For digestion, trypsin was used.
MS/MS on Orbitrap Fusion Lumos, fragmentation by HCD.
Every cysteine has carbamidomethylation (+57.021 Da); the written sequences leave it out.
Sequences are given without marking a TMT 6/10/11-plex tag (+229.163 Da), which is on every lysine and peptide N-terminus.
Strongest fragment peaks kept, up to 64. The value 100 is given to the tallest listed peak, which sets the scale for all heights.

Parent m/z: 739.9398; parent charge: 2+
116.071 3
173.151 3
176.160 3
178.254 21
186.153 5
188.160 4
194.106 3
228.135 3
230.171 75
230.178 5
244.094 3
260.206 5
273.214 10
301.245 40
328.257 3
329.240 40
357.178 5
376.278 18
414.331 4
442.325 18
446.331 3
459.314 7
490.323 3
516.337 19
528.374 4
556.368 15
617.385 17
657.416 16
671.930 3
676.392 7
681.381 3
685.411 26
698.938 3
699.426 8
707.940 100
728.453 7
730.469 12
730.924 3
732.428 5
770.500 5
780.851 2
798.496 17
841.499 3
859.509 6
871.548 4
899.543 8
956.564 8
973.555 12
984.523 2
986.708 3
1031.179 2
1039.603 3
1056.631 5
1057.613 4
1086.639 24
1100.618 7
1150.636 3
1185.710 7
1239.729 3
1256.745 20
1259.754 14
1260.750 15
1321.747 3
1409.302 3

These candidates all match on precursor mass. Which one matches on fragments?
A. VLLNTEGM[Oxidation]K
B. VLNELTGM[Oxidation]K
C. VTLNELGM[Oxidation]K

B
Matched b and y ions per candidate: 7 for A, 10 for B and 6 for C.

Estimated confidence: very strong, 99%
Peak annotations:
  376.278 y1
  681.381 y4
  1150.636 y8
  329.240 b1
  442.325 b2
  556.368 b3
  685.411 b4
  798.496 b5
  899.543 b6
  956.564 b7
  459.314 y2-CH4SO
  516.337 y3-CH4SO
  617.385 y4-CH4SO
  730.469 y5-CH4SO
  859.509 y6-CH4SO
  973.555 y7-CH4SO
  1086.639 y8-CH4SO
  1039.603 b8-CH4SO
  301.245 a1
  414.331 a2
  528.374 a3
  657.416 a4
  770.500 a5
  871.548 a6
  707.940 precursor-CH4SO²⁺
  357.178 int(LNE)
  230.171 cleaved tag